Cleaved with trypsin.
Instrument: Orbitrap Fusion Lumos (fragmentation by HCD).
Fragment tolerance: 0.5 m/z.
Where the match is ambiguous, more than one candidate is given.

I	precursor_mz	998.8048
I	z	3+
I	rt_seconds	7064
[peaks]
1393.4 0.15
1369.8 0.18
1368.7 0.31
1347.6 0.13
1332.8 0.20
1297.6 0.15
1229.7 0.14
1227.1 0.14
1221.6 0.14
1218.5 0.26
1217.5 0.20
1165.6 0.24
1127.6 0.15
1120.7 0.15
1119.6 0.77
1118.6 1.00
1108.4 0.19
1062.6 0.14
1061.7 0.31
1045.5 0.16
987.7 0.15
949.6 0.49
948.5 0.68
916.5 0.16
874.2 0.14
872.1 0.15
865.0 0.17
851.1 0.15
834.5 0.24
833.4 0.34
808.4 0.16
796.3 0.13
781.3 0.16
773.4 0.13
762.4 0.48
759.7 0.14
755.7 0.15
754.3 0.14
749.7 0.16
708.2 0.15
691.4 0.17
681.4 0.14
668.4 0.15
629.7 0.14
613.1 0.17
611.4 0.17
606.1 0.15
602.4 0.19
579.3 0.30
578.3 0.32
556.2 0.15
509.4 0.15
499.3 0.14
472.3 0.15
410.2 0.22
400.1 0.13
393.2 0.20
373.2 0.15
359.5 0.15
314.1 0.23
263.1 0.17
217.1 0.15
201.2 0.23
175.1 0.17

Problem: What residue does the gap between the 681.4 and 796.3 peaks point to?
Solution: The spacing comes out at 114.9. That corresponds to aspartate (D), residue mass 115.0.

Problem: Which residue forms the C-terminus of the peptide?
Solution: Arginine (R).

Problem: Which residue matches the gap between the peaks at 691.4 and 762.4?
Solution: With a residue mass of 71.0, alanine (A) matches the gap of 71.0.

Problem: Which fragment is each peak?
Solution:
175.1,y1
393.2,y3
578.3,y5
691.4,y6
762.4,y7
833.4,y8
948.5,y9
1061.7,y10
1118.6,y11
1217.5,y12
314.1,b3
681.4,b6
796.3,b7
1368.7,b12
1221.6,b11-H2O
834.5,y8 iso1
949.6,y9 iso1
1062.6,y10 iso1
1119.6,y11 iso1
1369.8,b12 iso1

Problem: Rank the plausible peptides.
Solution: VDVVHMDENSLEFDM(+15.99)VGIDAAIANAFR (confidence 0.98)

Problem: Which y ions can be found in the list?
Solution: y1, y3, y5, y6, y7, y8, y9, y10, y11 and y12.

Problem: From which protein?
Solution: DNA-directed RNA polymerases I and III subunit RPAC1 (POLR1C, O15160, Homo sapiens), residues 51 to 77.

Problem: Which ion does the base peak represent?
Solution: For m/z 1118.6, the assignment is y11: the last 11 residues (GIDAAIANAFR), charge 1+.

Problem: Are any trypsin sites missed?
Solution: Count: 0.